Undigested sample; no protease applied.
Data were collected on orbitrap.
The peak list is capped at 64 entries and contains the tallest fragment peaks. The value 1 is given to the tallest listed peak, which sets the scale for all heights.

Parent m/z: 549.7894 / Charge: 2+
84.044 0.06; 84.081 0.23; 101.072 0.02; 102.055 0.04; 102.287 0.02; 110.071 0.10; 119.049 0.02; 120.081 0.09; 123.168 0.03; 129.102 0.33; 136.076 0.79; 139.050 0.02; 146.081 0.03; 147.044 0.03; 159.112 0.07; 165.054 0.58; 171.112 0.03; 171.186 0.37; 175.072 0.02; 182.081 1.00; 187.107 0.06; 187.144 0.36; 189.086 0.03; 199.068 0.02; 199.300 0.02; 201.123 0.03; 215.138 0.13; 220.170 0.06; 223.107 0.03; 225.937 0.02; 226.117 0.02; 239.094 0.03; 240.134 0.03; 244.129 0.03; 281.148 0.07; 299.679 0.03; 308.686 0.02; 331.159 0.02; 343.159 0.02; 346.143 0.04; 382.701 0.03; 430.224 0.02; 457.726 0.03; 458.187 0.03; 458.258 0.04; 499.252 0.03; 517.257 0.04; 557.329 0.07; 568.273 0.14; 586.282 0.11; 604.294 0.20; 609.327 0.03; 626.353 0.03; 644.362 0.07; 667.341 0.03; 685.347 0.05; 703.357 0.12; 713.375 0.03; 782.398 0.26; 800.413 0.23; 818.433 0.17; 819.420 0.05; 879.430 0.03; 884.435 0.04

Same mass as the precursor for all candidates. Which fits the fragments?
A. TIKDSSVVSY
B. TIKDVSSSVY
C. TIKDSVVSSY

B, namely TIKDVSSSVY.

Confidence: confident
What each peak is: 182.08: y1, 281.15: y2, 884.44: y8, 215.14: b2, 458.26: b4, 557.33: b5, 644.36: b6, 818.43: b8, 626.35: b6-H2O, 713.38: b7-H2O, 800.41: b8-H2O, 187.14: a2, 159.11: VS-CO internal, 175.07: SS internal, 187.11: VS internal, 244.13: KD internal, 84.08: imm(K-NH3), 136.08: imm(Y)